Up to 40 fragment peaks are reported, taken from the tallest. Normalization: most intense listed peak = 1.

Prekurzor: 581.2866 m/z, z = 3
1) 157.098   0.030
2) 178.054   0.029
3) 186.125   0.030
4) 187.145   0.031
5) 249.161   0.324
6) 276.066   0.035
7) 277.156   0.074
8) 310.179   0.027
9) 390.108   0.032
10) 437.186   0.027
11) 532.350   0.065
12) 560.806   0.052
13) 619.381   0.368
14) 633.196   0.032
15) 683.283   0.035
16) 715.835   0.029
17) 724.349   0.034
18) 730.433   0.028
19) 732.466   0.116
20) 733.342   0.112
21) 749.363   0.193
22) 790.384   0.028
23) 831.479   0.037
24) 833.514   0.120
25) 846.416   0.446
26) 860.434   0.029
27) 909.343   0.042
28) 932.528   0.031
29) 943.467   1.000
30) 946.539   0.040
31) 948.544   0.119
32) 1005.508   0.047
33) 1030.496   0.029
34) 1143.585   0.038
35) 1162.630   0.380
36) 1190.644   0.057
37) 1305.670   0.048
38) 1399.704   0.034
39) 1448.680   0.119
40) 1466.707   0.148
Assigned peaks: {"y(4)": 532.350, "y(5) +S": 619.381, "y(6) +I": 732.466, "y(7) +T": 833.514, "y(8) +D": 948.544, "y(10) +NQ": 1190.644, "y(11) +D": 1305.670, "b(2) +YI": 277.156, "b(3) +C[+57.0215]": 437.186, "b(7)": 909.343, "y(1)-18": 186.125, "y(12)-17": 1448.680, "y(12)-18^2": 724.349, "a(2)": 249.161, "internal C[+57.0215]DN": 390.108}
Match: YIC[+57.0215]DNQDTISSKLK[+57.0215] [45%] or YIC[+57.0215]DNQDTISSK[+57.0215]LK [30%]
Neutral mass: 1740.838 Da

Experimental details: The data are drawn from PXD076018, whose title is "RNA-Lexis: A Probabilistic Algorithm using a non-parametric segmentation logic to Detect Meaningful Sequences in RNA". The sample material stems from Homo sapiens. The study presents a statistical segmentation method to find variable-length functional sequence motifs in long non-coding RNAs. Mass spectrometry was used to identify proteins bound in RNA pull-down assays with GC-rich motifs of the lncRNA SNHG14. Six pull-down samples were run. The proteins had been digested by trypsin. Run on Orbitrap Exploris 480. Where isotope peaks gave a fragment's charge, it was converted to its singly charged m/z.